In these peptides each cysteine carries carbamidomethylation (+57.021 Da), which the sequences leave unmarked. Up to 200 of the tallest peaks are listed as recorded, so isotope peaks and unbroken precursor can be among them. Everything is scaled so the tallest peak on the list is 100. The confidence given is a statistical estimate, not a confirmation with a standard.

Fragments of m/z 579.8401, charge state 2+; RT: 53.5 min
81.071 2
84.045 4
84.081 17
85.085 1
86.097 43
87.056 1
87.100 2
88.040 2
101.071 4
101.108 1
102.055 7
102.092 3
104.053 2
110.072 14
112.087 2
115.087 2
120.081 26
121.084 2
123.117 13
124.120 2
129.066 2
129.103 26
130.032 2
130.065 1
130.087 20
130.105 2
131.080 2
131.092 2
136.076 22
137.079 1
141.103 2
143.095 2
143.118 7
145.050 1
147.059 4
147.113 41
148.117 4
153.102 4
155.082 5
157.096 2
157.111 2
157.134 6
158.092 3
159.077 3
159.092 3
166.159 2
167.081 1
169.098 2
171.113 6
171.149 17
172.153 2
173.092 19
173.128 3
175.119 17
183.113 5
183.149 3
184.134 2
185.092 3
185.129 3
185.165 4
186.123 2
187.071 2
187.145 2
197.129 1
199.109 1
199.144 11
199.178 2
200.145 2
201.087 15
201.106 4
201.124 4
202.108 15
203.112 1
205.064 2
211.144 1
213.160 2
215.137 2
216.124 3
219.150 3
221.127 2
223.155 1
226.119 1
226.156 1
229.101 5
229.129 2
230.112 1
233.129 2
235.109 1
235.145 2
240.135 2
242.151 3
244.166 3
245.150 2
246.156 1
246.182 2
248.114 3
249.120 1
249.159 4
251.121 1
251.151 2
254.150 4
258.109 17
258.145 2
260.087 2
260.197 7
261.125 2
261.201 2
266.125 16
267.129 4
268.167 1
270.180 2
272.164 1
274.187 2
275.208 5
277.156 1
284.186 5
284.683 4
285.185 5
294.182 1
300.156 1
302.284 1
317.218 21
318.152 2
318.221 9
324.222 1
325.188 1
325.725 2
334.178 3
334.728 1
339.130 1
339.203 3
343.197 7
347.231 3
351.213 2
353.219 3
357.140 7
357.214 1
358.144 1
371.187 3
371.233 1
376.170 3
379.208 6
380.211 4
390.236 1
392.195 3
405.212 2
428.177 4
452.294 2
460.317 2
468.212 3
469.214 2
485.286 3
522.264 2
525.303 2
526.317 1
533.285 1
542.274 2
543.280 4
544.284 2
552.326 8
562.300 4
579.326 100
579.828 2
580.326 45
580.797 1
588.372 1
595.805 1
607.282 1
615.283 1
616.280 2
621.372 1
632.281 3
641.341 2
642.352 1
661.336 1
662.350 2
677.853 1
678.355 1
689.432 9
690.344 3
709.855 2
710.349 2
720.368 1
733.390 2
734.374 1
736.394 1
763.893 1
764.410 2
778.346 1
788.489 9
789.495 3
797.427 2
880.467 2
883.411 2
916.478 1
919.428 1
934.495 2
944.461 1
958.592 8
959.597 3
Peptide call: AEGLVTQLTVK
Reliability: 0.99
Alternatives: none close
Modifications: none
Chemical formula: C51H91N13O17
Bonds covered: 8 of 10
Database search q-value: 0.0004
Taxon: Ectocarpus siliculosus
Peak assignments:
y1: 147.113
y2: 246.182
y3: 347.231
y4: 460.317
y5: 588.372
y7: 788.489
y9: 958.592
b2: 201.087
b3: 258.109
y1-H2O: 129.103
y1-NH3: 130.087
a2: 173.092
a3: 230.112
int(GLV): 270.180
int(EGL): 300.156
int(TQL-H2O): 325.188
int(TQL): 343.197
int(GLVT): 371.233
imm E-H2O: 84.045
imm K-NH3: 84.081
imm L/I: 86.097
imm Q: 101.071
imm K: 101.108
imm E: 102.055
imm K-NH3 iso1: 85.085
imm L/I iso1: 87.100
y1-NH3 iso1: 131.092
y1 iso1: 148.117
y7 iso1: 789.495
y9 iso1: 959.597

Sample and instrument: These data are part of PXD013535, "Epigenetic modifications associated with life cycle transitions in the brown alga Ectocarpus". The sample material stems from Ectocarpus siliculosus. Sample details: strain: Ec32; material: histones from isolated nuclei; extract: acid-extracted histones, SDS-PAGE gel band, protease digest. The peptides result from digestion with trypsin. The instrument in this experiment was Q Exactive HF-X; ions were fragmented by HCD.